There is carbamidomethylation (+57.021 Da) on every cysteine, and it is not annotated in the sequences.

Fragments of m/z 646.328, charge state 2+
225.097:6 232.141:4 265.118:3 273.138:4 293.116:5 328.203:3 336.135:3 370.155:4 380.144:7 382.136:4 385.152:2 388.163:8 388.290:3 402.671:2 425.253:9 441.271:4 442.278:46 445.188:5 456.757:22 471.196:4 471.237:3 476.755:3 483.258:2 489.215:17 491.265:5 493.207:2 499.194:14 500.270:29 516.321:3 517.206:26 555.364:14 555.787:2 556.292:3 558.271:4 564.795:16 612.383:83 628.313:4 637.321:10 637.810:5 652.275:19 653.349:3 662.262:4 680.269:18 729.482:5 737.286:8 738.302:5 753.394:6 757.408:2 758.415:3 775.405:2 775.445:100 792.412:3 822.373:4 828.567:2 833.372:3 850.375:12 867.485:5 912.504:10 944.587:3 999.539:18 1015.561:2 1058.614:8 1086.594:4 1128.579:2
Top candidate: YESHYGLPLGR (prob. 0.99)
Formula: C59H86N16O17 | Calculated mass: 1290.6357 Da | Share of listed intensity explained: 80% | Cleavages seen: 8 of 10 | Cleavage: one end was not made by the enzyme
Marked peaks: 225.10 internal SH | 232.14 y2 | 265.12 a2 | 293.12 b2 | 328.20 y3-NH3 | 380.14 b3 | 388.16 internal SHY | 425.25 y4-NH3 | 442.28 y4 | 456.76 y8^2+ | 471.24 internal HYGL | 491.27 y9-H2O^2+ | 499.19 b4-H2O | 500.27 y9^2+ | 517.21 b4 | 555.36 y5 | 555.79 y10-H2O^2+ | 556.29 y10-H2O^2+ isotope | 564.80 y10^2+ | 612.38 y6 | 637.32 parent-H2O^2+ | 637.81 parent-NH3^2+ | 652.28 a5 | 662.26 b5-H2O | 680.27 b5 | 737.29 b6 | 758.42 y7-NH3 | 775.45 y7 | 850.38 b7 | 912.50 y8 | 999.54 y9 | 1128.58 y10

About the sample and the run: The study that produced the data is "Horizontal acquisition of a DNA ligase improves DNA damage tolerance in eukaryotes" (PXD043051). The sample was prepared from Adineta vaga. The sample: material: whole animal soluble protein extract. Protein cleavage by trypsin. Measured on timsTOF Pro.